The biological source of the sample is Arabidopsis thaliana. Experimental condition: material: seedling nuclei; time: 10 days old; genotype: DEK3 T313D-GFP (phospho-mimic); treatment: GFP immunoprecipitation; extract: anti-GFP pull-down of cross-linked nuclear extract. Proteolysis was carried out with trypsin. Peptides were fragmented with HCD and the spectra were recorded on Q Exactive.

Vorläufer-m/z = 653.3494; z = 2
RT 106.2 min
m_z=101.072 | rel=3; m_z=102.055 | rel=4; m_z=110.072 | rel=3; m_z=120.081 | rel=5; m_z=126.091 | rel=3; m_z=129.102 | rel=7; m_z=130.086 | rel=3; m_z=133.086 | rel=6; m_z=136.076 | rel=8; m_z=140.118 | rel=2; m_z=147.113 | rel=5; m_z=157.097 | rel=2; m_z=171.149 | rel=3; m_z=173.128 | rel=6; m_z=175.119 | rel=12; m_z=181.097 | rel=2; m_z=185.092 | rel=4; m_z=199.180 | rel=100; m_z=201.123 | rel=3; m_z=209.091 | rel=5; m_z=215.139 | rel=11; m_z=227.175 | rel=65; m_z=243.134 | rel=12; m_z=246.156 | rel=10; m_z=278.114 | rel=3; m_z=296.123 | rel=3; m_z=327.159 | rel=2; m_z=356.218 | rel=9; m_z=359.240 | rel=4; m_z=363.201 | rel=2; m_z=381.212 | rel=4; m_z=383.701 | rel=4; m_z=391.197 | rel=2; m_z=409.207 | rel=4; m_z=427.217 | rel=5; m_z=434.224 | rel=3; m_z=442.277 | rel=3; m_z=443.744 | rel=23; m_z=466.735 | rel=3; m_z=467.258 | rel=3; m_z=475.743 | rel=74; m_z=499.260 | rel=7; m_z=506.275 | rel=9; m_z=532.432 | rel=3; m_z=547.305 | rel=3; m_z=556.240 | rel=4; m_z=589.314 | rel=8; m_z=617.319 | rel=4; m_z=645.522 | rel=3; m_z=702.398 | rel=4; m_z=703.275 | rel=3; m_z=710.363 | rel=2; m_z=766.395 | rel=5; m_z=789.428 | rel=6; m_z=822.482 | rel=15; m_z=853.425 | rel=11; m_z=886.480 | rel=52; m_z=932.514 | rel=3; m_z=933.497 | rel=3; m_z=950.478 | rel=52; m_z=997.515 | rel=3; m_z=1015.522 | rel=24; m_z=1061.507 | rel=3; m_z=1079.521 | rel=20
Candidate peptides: unidentified